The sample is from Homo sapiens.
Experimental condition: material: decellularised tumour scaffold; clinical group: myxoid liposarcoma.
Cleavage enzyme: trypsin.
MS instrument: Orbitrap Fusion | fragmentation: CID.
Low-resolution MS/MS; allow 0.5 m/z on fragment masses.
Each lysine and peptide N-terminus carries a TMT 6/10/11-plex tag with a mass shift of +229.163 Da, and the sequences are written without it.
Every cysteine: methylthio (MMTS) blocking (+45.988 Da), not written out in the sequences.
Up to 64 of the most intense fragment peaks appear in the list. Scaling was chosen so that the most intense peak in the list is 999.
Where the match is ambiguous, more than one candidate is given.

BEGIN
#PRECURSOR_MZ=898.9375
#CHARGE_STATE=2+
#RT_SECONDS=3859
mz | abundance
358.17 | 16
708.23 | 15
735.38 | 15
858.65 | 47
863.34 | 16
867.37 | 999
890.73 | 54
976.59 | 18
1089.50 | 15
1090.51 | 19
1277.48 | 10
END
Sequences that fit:
- QVCEQLISGQM(ox)NR (prob. 90%)
Molecular formula: C69[13C]4H126N21[15N]O24S3; Calculated monoisotopic mass: 1795.8582 Da; Precursor error: +1.2 ppm; Backbone bonds with an ion: 4 of 12; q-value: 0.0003; Source protein: Collagen alpha-1(XII) chain (COL12A1, Q99715); Order not shown by the fragments: V2-E4, S8-R13
What each peak is:
358.17  b1
708.23  y6
735.38  b4
863.34  b5
890.73  precursor-NH3²⁺
1089.50  b7